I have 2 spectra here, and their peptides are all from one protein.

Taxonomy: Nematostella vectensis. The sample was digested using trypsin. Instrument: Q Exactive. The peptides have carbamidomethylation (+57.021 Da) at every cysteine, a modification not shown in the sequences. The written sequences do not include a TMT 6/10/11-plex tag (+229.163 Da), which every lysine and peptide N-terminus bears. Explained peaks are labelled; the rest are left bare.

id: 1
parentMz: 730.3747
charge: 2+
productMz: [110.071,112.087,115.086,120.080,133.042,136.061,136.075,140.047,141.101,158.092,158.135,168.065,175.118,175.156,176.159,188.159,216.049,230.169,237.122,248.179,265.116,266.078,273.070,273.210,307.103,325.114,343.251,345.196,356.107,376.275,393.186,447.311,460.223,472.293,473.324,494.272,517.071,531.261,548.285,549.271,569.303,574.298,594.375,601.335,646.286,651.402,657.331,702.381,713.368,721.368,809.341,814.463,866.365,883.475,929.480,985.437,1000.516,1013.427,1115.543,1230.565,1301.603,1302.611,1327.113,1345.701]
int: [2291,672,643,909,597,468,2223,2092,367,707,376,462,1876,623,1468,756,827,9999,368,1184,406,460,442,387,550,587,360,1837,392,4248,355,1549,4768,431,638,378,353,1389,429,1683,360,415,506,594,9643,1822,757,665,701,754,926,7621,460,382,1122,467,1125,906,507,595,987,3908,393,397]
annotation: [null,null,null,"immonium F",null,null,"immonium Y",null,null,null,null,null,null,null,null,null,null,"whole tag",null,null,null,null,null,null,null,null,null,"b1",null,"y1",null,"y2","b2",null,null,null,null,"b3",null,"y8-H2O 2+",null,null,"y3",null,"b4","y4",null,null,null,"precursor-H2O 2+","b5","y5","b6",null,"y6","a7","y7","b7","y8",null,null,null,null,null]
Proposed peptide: DDAN[Deamidated]YGFAK (prob. 99%)

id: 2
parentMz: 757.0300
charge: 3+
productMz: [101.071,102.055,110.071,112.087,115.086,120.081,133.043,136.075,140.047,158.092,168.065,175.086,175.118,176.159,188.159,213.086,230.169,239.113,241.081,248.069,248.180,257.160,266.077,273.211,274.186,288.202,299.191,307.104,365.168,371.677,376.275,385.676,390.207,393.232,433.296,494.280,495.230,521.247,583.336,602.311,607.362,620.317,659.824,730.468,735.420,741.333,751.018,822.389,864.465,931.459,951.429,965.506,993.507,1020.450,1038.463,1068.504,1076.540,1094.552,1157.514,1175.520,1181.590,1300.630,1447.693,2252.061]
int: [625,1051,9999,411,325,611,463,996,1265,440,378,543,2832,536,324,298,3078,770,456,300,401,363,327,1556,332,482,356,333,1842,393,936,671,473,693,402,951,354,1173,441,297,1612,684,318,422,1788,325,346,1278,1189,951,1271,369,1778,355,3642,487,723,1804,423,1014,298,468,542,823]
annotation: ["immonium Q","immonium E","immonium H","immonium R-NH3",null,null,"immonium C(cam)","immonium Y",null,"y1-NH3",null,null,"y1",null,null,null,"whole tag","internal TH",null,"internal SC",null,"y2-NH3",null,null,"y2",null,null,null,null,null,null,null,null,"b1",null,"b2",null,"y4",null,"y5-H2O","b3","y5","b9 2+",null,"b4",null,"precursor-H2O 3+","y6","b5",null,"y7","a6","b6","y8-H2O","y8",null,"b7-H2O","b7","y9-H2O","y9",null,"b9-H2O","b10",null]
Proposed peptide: YTIQEETHSEW[Oxidation]VSCVR (prob. 90%)

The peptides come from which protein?
Small ribosomal subunit protein RACK1 (NEMVEDRAFT_v1g167953, A7S9A5).

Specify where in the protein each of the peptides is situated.
DDANYGFAK (48-56), YTIQEETHSEWVSCVR (140-155).

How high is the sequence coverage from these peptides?
The peptides include 25 of the 315 residues of the protein (8%).